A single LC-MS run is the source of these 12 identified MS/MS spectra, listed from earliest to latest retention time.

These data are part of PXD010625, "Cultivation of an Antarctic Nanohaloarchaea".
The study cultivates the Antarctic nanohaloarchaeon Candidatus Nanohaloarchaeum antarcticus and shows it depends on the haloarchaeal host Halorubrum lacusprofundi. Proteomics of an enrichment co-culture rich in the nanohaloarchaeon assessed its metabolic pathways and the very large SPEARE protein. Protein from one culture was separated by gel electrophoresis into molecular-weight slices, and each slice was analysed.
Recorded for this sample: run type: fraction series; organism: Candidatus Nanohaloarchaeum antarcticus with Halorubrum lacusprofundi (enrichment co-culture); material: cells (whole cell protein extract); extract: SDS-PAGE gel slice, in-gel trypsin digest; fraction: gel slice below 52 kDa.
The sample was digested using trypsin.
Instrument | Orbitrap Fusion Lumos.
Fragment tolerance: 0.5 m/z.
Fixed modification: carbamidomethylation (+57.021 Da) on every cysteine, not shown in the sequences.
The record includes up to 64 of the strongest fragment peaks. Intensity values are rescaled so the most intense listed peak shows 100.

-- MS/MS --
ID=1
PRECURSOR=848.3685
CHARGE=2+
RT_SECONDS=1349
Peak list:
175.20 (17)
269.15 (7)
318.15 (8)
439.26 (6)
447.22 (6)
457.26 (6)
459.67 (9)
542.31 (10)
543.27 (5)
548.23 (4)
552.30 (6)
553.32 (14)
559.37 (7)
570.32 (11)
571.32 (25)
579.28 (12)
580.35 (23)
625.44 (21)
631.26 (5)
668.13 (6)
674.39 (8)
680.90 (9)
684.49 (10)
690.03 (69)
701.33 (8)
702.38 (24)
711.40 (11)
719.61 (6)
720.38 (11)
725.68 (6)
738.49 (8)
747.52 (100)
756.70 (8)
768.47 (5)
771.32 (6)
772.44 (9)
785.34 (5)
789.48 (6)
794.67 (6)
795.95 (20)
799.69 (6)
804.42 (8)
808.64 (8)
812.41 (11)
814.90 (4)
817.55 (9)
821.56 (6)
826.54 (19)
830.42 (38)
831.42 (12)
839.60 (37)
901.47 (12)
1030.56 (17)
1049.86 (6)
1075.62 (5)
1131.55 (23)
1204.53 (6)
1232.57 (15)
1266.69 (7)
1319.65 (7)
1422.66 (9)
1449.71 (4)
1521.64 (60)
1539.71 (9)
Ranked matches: {"SDDETTEETERIDR": 0.99}
Formula: C65H106N20O33 | Precursor mass error: -0.4 ppm | Backbone bonds with an ion: 8 of 13
Fragment annotation:
y1+ 175.20
y4+ 559.37
y6+ 789.48
y7++ 459.67
y10++ 625.44
y11++ 690.03
y12++ 747.52
b3+ 318.15
b4+ 447.22
b5+ 548.23
b13+ 1521.64
y4-NH3+ 542.31
y6-H2O+ 771.32
y6-NH3+ 772.44
y7-NH3+ 901.47
y8-NH3+ 1030.56
y9-NH3+ 1131.55
y10-NH3+ 1232.57
y11-H2O++ 680.90
y12-H2O++ 738.49
y13-H2O++ 795.95
b6-H2O+ 631.26
p-H2O++ 839.60
y4-NH3+ M+1 543.27

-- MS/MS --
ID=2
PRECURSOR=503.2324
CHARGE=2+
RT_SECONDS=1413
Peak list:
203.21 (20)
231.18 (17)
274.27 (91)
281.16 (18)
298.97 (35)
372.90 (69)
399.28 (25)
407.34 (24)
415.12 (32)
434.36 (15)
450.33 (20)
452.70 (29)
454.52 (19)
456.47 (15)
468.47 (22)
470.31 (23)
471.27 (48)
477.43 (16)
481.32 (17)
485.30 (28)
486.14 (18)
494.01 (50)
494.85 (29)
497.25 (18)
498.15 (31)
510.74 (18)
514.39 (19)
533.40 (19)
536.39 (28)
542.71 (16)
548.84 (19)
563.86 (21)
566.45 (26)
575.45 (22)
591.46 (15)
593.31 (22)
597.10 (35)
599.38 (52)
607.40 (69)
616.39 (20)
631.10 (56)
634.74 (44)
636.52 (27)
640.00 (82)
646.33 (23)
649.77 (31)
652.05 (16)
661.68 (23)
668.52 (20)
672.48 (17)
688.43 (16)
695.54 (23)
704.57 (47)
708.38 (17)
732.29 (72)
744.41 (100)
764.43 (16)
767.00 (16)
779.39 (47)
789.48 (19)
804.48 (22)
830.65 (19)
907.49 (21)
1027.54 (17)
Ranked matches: {"TCHAFDVR": 0.98}
Formula: C42H64N14O13S | Precursor mass error: +0.4 ppm | Backbone bonds with an ion: 4 of 7
Fragment annotation:
y2+ 274.27
y4+ 536.39
y5+ 607.40
y6+ 744.41
y6++ 372.90
b3+ 399.28
b4+ 470.31
b6+ 732.29
p-H2O++ 494.01

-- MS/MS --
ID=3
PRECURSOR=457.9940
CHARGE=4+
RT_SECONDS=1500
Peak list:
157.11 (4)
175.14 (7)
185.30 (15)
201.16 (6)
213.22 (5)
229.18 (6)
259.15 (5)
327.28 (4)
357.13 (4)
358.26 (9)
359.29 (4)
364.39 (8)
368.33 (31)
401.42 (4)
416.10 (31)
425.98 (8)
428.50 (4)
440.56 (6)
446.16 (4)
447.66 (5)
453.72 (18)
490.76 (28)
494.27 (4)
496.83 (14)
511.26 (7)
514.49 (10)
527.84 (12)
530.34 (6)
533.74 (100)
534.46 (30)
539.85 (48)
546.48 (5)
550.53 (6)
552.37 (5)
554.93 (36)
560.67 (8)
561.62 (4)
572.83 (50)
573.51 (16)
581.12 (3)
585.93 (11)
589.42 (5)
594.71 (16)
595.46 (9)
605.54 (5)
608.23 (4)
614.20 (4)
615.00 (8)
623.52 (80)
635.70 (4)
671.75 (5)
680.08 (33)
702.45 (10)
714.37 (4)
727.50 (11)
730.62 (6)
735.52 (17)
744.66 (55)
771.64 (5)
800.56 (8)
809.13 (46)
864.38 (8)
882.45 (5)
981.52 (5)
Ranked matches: {"IVEEIHEEDLKYRR": 0.99}
Formula: C80H129N23O26 | Precursor mass error: -0.6 ppm | Backbone bonds with an ion: 9 of 13
Fragment annotation:
y1+ 175.14
y3+ 494.27
y5+ 735.52
y5++ 368.33
y8++ 554.93
y9++ 623.52
y9+++ 416.10
y10++ 680.08
y11++ 744.66
y11+++ 496.83
y12++ 809.13
y12+++ 539.85
y13+++ 572.83
b2+ 213.22
b10-H2O++ 595.46
a2+ 185.30

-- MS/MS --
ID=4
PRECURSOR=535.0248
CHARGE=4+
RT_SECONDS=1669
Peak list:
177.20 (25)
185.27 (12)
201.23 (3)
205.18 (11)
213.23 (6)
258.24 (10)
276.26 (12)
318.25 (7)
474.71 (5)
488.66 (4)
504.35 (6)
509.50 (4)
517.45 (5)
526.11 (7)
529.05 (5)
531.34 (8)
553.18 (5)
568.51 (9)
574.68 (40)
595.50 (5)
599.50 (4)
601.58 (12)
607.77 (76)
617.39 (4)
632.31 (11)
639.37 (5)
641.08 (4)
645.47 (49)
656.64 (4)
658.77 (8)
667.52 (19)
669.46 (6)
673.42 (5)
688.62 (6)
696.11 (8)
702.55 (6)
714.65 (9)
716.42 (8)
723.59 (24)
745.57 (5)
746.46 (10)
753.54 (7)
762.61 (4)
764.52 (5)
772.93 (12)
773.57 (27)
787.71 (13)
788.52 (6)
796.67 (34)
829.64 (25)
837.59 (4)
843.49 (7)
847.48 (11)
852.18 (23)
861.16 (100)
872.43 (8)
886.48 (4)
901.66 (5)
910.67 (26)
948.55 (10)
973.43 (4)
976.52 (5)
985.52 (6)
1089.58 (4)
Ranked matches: {"GFLVETDRDGVTTNKIDEK": 0.99}
Formula: C91H149N25O34 | Precursor mass error: +0.1 ppm | Backbone bonds with an ion: 11 of 18
Fragment annotation:
y2+ 276.26
y4+ 504.35
y5+ 632.31
y6+ 746.46
y7+ 847.48
y8+ 948.55
y14++ 796.67
y15++ 861.16
y15+++ 574.68
y16++ 910.67
y16+++ 607.77
b2+ 205.18
b3+ 318.25
b9++ 517.45
b11++ 595.50
b14++ 753.54
y2-H2O+ 258.24
y15-H2O++ 852.18
a2+ 177.20
y11-H2O++ or y16-H2O+++ 601.58
y17+++ or b12++ 645.47

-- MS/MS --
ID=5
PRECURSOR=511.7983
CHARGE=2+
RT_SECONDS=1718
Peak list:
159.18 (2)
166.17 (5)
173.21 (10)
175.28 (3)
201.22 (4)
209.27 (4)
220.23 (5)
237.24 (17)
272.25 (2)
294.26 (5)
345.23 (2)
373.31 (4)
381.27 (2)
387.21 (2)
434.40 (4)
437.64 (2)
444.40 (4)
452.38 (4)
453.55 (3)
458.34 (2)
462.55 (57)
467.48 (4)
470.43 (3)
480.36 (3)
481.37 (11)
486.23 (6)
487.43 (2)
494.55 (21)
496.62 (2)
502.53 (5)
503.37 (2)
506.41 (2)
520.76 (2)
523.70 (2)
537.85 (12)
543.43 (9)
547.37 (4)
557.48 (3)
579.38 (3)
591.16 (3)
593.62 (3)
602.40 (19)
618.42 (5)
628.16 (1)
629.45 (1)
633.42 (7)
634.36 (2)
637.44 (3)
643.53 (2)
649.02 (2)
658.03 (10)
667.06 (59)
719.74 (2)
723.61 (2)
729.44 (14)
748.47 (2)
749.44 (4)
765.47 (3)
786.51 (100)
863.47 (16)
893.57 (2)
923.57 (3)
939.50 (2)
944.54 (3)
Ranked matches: {"VHGWVVAVR": 0.99}
Formula: C48H75N15O10 | Precursor mass error: -0.1 ppm | Backbone bonds with an ion: 7 of 8
Fragment annotation:
y1+ 175.28
y4+ 444.40
y5+ 543.43
y6+ 729.44
y7+ 786.51
y8+ 923.57
y8++ 462.55
b2+ 237.24
b3+ 294.26
b4+ 480.36
b5+ 579.38
b7+ 749.44
b2-NH3+ 220.23
a2+ 209.27
a4+ 452.38
immonium W 159.18

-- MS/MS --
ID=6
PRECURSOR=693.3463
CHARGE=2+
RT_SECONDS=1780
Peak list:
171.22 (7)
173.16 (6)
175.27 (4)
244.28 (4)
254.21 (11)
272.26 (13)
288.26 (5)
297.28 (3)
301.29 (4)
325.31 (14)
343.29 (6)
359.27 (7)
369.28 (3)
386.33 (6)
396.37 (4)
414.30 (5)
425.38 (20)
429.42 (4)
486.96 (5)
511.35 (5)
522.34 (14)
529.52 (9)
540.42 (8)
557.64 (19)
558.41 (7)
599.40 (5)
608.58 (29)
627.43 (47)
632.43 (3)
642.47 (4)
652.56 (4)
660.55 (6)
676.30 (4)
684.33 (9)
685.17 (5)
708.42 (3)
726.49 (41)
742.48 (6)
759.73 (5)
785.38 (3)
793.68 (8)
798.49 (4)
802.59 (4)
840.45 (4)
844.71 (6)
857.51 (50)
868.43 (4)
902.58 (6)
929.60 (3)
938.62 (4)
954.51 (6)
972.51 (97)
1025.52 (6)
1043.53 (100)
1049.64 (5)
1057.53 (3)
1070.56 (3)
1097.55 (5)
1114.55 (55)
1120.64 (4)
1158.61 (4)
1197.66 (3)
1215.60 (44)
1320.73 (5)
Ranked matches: {"GITAADMVSDHIR": 0.99}
Formula: C57H96N18O20S | Precursor mass error: +0.8 ppm | Backbone bonds with an ion: 11 of 12
Fragment annotation:
y1+ 175.27
y2+ 288.26
y3+ 425.38
y4+ 540.42
y5+ 627.43
y6+ 726.49
y7+ 857.51
y7++ 429.42
y8+ 972.51
y8++ 486.96
y9+ 1043.53
y10+ 1114.55
y10++ 557.64
y11+ 1215.60
y11++ 608.58
b2+ 171.22
b3+ 272.26
b4+ 343.29
b5+ 414.30
b6+ 529.52
y6-H2O+ 708.42
y7-NH3+ 840.45
y8-H2O+ 954.51
y9-H2O+ 1025.52
y10-NH3+ 1097.55
y11-H2O+ 1197.66
b3-H2O+ 254.21
b4-H2O+ 325.31
b5-H2O+ 396.37
b6-H2O+ 511.35
b7-H2O+ 642.47
a3+ 244.28
a5+ 386.33
a7+ 632.43
a11+ 1070.56
y4-H2O+ or y9++ 522.34
p-H2O++ 684.33

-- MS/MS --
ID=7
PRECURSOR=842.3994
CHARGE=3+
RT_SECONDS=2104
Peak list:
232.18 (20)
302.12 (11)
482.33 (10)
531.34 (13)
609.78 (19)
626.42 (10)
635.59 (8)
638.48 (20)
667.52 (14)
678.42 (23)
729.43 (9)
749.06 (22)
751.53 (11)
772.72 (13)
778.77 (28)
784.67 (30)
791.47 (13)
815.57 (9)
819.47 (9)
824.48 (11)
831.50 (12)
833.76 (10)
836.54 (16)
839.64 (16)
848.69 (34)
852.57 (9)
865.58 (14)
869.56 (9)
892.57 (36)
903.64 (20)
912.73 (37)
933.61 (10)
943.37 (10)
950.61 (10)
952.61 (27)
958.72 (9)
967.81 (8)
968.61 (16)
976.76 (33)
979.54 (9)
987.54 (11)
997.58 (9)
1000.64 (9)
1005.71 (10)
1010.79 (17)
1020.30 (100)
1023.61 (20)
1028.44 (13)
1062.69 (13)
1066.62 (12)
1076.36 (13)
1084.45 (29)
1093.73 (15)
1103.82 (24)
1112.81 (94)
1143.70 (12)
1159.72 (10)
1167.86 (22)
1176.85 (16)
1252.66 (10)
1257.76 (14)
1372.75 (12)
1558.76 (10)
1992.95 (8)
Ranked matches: {"[Acetyl]-MQGQSQQQAYDRGITIFSPDGR": 0.99}
Formula: C106H165N33O37S | Precursor mass error: -0.0 ppm | Backbone bonds with an ion: 18 of 21
Fragment annotation:
y2+ 232.18
y5+ 531.34
y6+ 678.42
y7+ 791.47
y8+ 892.57
y9+ 1005.71
y10+ 1062.69
y11++ 609.78
y12++ 667.52
y13++ 749.06
y14++ 784.67
y15++ 848.69
y16++ 912.73
y17++ 976.76
y18++ 1020.30
y19++ 1084.45
y20++ 1112.81
y21++ 1176.85
b2+ 302.12
b8+ 958.72
y9-H2O+ 987.54
y15-H2O++ 839.64
y16-H2O++ 903.64
y20-H2O++ 1103.82
p-H2O+++ 836.54

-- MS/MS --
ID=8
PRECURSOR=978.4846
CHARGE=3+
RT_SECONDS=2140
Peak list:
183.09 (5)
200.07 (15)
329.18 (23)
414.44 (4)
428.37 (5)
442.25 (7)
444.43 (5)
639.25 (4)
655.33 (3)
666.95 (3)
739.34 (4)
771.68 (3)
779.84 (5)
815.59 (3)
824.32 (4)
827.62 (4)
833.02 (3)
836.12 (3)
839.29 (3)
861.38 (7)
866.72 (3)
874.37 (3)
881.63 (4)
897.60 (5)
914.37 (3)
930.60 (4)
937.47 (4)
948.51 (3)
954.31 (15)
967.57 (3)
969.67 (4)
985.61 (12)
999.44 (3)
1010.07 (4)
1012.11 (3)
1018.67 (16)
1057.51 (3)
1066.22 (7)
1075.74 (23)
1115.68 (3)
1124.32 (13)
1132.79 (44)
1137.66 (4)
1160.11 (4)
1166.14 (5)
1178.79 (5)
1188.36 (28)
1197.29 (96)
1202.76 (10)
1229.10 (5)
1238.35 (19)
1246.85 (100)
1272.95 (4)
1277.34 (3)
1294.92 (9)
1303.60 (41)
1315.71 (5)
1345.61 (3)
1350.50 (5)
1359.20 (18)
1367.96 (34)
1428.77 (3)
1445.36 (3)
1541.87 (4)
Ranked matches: {"AQEIVENNENAYLITMDEVTPDRLR": 0.99}
Formula: C124H201N35O45S | Precursor mass error: +2.8 ppm | Backbone bonds with an ion: 11 of 24
Fragment annotation:
y3+ 444.43
y8+ 985.61
y11++ 666.95
y16++ 954.31
y17++ 1018.67
y18++ 1075.74
y19++ 1132.79
y20++ 1197.29
y21++ 1246.85
y22++ 1303.60
y23++ 1367.96
b2+ 200.07
b3+ 329.18
b4+ 442.25
y8-H2O+ 967.57
y11-NH3+ 1315.71
y12-NH3+ 1428.77
y13-NH3+ 1541.87
y19-NH3++ 1124.32
y21-NH3++ 1238.35
y22-NH3++ 1294.92
b2-NH3+ 183.09
b21++ or y20-H2O++ 1188.36

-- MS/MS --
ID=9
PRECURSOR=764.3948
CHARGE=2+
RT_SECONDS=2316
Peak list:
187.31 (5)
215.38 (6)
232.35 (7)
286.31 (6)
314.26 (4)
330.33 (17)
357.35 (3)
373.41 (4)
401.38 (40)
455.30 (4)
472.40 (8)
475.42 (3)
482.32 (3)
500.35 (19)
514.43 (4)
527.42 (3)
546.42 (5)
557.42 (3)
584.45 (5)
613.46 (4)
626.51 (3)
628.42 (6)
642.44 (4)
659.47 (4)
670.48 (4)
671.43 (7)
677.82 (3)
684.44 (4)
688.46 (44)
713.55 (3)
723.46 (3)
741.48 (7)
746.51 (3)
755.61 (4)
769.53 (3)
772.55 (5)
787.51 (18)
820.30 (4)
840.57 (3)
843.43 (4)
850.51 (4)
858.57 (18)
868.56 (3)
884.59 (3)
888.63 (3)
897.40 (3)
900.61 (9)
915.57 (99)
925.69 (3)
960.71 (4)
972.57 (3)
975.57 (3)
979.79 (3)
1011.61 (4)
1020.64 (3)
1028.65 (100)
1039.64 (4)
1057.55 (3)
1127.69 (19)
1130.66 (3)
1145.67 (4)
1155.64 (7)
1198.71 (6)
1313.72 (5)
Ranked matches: {"DVDAVIGAVPMLDGR": 0.99}
Formula: C65H110N18O22S | Precursor mass error: -0.8 ppm | Backbone bonds with an ion: 9 of 14
Fragment annotation:
y2+ 232.35
y6+ 688.46
y7+ 787.51
y8+ 858.57
y9+ 915.57
y10+ 1028.65
y11+ 1127.69
y12+ 1198.71
y13+ 1313.72
b3+ 330.33
b4+ 401.38
b5+ 500.35
b6+ 613.46
b8+ 741.48
y6-NH3+ 671.43
y7-H2O+ 769.53
y10-NH3+ 1011.61
b5-H2O+ 482.32
b8-H2O+ 723.46
a2+ 187.31
a5+ 472.40
a7+ 642.44
p-H2O++ 755.61

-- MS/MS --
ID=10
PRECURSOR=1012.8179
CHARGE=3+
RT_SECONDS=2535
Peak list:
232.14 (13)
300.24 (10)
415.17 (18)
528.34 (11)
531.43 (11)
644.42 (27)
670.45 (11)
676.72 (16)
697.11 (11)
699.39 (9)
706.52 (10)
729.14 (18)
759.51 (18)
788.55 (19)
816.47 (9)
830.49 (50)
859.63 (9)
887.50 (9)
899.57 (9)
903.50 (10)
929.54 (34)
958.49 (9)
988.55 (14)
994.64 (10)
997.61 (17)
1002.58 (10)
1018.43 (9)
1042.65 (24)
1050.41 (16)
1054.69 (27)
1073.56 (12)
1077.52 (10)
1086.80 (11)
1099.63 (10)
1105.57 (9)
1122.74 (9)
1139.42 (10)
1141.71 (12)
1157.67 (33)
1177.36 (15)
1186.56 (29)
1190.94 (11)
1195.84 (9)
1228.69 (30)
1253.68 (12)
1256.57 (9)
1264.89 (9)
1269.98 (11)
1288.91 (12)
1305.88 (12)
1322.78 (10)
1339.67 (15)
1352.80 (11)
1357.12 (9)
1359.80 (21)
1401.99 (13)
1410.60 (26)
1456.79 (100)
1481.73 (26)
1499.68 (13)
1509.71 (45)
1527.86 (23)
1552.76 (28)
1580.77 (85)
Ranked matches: {"AYSADADVTRCEAVAPMADLVADLALDGR": 0.99}
Formula: C127H206N36O46S2 | Precursor mass error: -0.3 ppm | Backbone bonds with an ion: 18 of 28
Fragment annotation:
y2+ 232.14
y5+ 531.43
y6+ 644.42
y7+ 759.51
y8+ 830.49
y9+ 929.54
y10+ 1042.65
y11+ 1157.67
y12+ 1228.69
y13+ 1359.80
y14+ 1456.79
y14++ 729.14
y15+ 1527.86
y21++ 1122.74
y25++ 1322.78
y27++ 1401.99
b10+ 1050.41
b12+ 1339.67
b12++ 670.45
b13+ 1410.60
b14+ 1509.71
b15+ 1580.77
b20++ 1054.69
b24++ 1253.68

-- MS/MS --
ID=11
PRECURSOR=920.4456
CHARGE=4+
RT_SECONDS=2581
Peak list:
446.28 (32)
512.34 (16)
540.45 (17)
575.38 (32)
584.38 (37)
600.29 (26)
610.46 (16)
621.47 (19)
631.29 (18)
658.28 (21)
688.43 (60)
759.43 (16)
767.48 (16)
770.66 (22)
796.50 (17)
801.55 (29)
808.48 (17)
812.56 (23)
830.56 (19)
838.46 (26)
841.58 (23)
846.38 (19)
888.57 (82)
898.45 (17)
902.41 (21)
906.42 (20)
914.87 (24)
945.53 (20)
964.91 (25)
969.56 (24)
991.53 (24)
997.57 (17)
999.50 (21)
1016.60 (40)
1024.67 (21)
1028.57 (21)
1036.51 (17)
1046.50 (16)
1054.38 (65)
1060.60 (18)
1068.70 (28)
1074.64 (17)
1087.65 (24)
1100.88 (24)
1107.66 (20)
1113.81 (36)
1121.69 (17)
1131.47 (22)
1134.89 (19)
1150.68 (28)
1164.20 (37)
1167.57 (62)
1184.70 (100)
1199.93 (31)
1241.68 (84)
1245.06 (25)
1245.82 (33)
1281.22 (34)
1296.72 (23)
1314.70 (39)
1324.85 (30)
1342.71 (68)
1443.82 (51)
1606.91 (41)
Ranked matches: {"EGNVAEGPGENIFMVNDGEIYTTGPAQSILEGITR": 0.90}
Formula: C158H248N42O57S | Precursor mass error: +0.4 ppm | Backbone bonds with an ion: 16 of 34
Fragment annotation:
y4+ 446.28
y5+ 575.38
y6+ 688.43
y7+ 801.55
y8+ 888.57
y9+ 1016.60
y10+ 1087.65
y11+ 1184.70
y12+ 1241.68
y12++ 621.47
y13+ 1342.71
y14+ 1443.82
y15+ 1606.91
b6+ 600.29
b11+ 1054.38
b12+ 1167.57
b13+ 1314.70
b25++ 1296.72
b11-H2O+ 1036.51

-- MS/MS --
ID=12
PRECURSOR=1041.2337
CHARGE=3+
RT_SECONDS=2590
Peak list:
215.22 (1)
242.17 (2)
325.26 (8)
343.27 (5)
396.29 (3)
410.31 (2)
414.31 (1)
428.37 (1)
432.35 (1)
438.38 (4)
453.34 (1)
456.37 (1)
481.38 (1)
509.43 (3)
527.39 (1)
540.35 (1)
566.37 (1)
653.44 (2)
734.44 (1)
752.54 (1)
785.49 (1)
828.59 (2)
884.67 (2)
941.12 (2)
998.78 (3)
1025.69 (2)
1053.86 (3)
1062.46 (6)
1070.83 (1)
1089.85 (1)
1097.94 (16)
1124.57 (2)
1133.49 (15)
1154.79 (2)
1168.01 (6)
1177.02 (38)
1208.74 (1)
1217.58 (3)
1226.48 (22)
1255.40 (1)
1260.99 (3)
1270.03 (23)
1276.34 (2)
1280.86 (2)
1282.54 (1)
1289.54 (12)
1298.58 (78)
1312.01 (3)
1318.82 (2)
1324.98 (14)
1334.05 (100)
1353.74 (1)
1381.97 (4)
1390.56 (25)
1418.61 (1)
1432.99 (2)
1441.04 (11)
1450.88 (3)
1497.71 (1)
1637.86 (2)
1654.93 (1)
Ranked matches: {"GALTIAGSVSAAQNLISTLKAETSLYETRR": 0.99}
Formula: C134H229N39O46 | Precursor mass error: +0.4 ppm | Backbone bonds with an ion: 12 of 29
Fragment annotation:
y15++ 884.67
y18++ 1062.46
y19++ 1097.94
y20++ 1133.49
y21++ 1177.02
y22++ 1226.48
y23++ 1270.03
y24++ 1298.58
y25++ 1334.05
y26++ 1390.56
y27++ 1441.04
b4+ 343.27
b18++ 828.59
y25-H2O++ 1324.98
b4-H2O+ 325.26
b5-H2O+ 438.38
b6-H2O+ 509.43
b16-NH3+ 1450.88
y24-H2O++ or y24-NH3++ 1289.54